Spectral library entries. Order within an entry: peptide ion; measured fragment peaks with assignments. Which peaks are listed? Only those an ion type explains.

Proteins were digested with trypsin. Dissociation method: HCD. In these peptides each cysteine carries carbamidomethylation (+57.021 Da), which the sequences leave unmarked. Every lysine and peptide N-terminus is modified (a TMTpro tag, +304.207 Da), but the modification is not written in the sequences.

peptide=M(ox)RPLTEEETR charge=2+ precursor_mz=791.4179
112.087 <1> [immonium R-17] 175.119 <6> [y1] 259.140 <1> [y2-17] 276.167 <15> [y2]
305.215 <2> [whole tag] 405.210 <3> [y3] 534.252 <3> [y4] 544.353 <2> [b2-64]
759.416 <100> [p-64^2] 782.902 <2> [p-17^2] 974.480 <4> [y8] 984.579 <1> [b6-64]
1242.666 <6> [b8-64]
Reliability: firm, 99%

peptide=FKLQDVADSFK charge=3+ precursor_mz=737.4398
101.071 <21> [immonium Q] 120.081 <82> [immonium F] 305.214 <49> [whole tag] 424.288 <10> [a1]
442.797 <18> [b2^2] 451.320 <98> [y1] 452.283 <21> [b1] 499.338 <17> [b3^2]
563.369 <16> [b4^2] 598.389 <20> [y2] 620.882 <100> [b5^2] 670.418 <24> [b6^2]
685.421 <57> [y3] 705.935 <10> [b7^2] 763.449 <29> [b8^2] 800.447 <33> [y4]
871.486 <37> [y5] 970.546 <29> [y6] 1085.575 <9> [y7] 1213.634 <12> [y8]
1240.758 <12> [b5]
Reliability: firm, 99%